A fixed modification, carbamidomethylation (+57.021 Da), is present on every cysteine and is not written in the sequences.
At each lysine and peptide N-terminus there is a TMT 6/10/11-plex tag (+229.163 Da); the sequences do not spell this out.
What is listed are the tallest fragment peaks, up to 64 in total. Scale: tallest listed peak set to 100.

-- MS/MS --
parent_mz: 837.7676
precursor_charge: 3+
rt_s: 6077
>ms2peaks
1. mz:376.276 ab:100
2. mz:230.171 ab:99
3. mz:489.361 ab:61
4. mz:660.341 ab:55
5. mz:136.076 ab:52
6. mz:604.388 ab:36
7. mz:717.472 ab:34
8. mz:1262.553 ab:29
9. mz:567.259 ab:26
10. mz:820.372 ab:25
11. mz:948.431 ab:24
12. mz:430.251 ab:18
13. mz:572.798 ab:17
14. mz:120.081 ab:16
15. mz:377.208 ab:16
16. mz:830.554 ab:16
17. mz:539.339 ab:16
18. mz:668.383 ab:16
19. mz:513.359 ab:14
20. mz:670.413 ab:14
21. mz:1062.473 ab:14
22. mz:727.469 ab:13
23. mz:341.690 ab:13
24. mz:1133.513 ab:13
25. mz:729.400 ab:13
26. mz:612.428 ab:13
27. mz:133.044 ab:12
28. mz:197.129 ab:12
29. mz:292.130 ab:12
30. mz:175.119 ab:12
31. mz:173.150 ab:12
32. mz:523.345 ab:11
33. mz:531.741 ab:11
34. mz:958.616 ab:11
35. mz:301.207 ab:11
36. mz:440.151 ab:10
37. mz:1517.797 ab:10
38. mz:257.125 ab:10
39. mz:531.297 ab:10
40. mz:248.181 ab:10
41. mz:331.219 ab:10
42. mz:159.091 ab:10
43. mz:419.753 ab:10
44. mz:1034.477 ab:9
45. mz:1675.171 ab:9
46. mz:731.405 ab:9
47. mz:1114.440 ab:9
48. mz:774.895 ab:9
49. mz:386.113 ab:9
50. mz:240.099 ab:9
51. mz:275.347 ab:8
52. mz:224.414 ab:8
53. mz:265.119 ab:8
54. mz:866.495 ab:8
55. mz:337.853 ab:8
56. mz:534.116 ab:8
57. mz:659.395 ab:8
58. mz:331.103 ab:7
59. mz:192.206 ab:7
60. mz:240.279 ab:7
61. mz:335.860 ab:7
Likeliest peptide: AETECQNAEYQQLLDIK - near certain
PTMs: only the fixed ones; Monoisotopic mass: 2510.2728 Da; Precursor error: +3.2 ppm; Explained intensity: 59%; Cleavages seen: 15 of 16; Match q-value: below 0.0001; Protein's organism: Mus musculus; Neutral mass: 2510.281 Da; Stretches of unproven order: Y10-Q11
Explained peaks:
* 376.28 = y1
* 230.17 = intact tag
* 489.36 = y2
* 660.34 = b4
* 136.08 = imm. Y
* 604.39 = y3
* 717.47 = y4
* 1262.55 = b9
* 820.37 = b5
* 948.43 = b6
* 430.25 = b2
* 830.55 = y5
* 1062.47 = b7
* 1133.51 = b8
* 133.04 = imm. C(cam)
* 292.13 = internal-YQ
* 958.62 = y6
* 301.21 = b1
* 257.13 = internal-QQ
* 531.30 = b3
* 1034.48 = a7

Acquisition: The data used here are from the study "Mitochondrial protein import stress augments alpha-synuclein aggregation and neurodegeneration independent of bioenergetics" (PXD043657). The sample analysed here came from Mus musculus. The sample: material: spinal cord, Triton X-100 insoluble fraction; extract: 0.5% Triton X-100 insoluble fraction. Proteins were digested with trypsin. The instrument was Orbitrap Fusion Lumos.